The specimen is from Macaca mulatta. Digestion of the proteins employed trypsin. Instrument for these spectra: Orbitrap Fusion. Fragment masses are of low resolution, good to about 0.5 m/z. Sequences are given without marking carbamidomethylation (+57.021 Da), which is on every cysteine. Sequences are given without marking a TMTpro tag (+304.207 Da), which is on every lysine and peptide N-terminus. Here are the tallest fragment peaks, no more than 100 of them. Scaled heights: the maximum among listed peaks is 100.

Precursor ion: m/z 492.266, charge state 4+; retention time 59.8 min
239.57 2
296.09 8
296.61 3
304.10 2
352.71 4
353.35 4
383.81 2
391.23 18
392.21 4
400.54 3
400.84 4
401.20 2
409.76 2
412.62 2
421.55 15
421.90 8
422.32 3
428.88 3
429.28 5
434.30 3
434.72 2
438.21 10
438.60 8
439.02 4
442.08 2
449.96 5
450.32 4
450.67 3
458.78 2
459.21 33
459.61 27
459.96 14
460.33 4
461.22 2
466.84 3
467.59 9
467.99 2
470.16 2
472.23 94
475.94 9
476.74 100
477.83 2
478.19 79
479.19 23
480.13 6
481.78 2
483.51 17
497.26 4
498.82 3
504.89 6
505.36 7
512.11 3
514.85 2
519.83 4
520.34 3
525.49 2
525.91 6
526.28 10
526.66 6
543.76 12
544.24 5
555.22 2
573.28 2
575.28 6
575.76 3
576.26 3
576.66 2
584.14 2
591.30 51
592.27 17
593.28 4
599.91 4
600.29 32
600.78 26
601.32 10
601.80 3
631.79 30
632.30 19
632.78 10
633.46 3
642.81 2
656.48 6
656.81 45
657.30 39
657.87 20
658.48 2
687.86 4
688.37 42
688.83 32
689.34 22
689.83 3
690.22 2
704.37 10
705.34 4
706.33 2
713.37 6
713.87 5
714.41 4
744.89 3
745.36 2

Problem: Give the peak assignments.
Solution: [(478.19, "y4"), (591.30, "y5"), (688.37, "b9++"), (631.79, "b8++"), (479.19, "y4 13C"), (391.23, "y3"), (592.27, "y5 13C"), (704.37, "y6"), (705.34, "y6 13C"), (392.21, "y3 13C"), (304.10, "y2")]

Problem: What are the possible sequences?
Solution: QVM(ox)DHAFLLLSSER, secure, 99%

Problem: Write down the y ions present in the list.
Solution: y2, y3, y4, y5 and y6.